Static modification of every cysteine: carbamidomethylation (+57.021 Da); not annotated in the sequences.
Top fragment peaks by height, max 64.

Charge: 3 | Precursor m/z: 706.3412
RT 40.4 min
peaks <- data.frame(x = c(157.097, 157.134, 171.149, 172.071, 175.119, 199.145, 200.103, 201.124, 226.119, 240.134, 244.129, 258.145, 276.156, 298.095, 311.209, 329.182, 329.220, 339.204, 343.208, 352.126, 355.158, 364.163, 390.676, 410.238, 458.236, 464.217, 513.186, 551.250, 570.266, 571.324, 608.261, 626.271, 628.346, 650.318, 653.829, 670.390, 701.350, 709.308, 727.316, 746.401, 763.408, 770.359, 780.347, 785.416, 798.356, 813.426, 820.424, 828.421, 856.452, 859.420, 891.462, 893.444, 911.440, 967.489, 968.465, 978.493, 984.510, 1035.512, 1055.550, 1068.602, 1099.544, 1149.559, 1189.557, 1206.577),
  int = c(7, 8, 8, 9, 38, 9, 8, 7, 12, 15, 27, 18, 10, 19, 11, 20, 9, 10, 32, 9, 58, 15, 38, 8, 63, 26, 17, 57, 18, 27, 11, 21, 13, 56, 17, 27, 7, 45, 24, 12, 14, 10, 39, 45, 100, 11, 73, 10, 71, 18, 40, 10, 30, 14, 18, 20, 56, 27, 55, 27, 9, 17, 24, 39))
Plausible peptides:
* HCAGSLTAIGNGSAGIVSGMEK | near certain
PTMs: only the fixed ones | Calculated mass: 2116.0041 Da | Intensity explained: 59% | Bond coverage: 16 of 21 | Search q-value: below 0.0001 | Source protein: Probable acetyl-CoA acetyltransferase (FRAAL3973, Q0RIQ2) | Position in protein: 85-106
Peak annotations:
172.07 → GN internal
201.12 → SL internal
226.12 → VSG-H2O internal
244.13 → VSG internal
258.15 → y2-H2O
276.16 → y2
298.10 → b2
329.18 → AGSL internal
355.16 → b7-H2O²⁺
364.16 → b7²⁺
390.68 → b8-H2O²⁺
464.22 → y4
513.19 → b5
551.25 → y5
570.27 → b12²⁺
608.26 → b6-H2O
626.27 → b6
650.32 → y6
709.31 → b7-H2O
727.32 → b7
763.41 → y7
770.36 → a8
780.35 → b8-H2O
798.36 → b8
820.42 → y8
891.46 → y9
911.44 → b9
968.47 → b10
978.49 → y10
1035.51 → y11
1149.56 → y12
1189.56 → y13-NH3
1206.58 → y13

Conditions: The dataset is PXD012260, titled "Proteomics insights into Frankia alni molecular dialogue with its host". This sample is of Frankia alni ACN14a origin. Sample conditions: strain: ACN14a. The digestion used trypsin. The data come from Q Exactive.